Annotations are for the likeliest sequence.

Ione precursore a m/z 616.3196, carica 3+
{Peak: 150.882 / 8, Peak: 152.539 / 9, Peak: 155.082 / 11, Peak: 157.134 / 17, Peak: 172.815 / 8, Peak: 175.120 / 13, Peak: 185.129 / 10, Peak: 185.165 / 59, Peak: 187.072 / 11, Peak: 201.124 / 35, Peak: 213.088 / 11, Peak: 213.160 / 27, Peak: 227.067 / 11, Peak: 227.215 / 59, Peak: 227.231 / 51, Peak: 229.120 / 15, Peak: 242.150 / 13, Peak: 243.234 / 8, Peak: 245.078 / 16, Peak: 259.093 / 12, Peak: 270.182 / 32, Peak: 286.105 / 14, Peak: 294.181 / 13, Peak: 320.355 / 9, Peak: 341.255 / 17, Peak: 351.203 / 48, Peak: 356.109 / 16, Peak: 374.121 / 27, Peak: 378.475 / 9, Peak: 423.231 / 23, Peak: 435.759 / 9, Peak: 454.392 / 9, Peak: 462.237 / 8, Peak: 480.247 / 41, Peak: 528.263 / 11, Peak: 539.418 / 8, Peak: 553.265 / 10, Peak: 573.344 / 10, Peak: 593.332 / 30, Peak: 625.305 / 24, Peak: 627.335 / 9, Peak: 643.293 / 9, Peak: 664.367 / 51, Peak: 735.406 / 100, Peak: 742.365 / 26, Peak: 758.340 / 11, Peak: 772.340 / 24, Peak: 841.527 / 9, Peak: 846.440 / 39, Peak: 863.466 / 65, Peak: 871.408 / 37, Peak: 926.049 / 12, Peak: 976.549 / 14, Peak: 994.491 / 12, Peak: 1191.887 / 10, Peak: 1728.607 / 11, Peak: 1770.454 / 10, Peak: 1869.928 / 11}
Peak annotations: 294.181 is y_2, 351.203 is y_3, 480.247 is y_4, 593.332 is y_5, 664.367 is y_6, 735.406 is y_7, 863.466 is y_8, 976.549 is y_9, 213.160 is b_2, 270.182 is b_3, 627.335 is b_6, 742.365 is b_7, 871.408 is b_8, 462.237 is y_4-H2O, 846.440 is y_8-NH3, 423.231 is y_8-H2O++, 185.165 is a_2, 157.134 is int(AL-CO), 185.129 is int(AL), 187.072 is int(EG), 201.124 is int(VE-CO), 227.067 is int(ED-H2O), 229.120 is int(VE), 242.150 is int(IQ), 245.078 is int(ED), 259.093 is int(EE), 356.109 is int(EED-H2O), 374.121 is int(EED)
First choice: VLGVEEDEIQAALEGFK
How sure: secure
Modified residues: none
Chemical formula: C82H131N19O29
Share of listed intensity explained: 65%
Observed mass: 1845.937 Da

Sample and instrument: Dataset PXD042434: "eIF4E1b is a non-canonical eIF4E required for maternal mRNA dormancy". Derived from Danio rerio. Digest: trypsin. MS2 fragmentation method: HCD.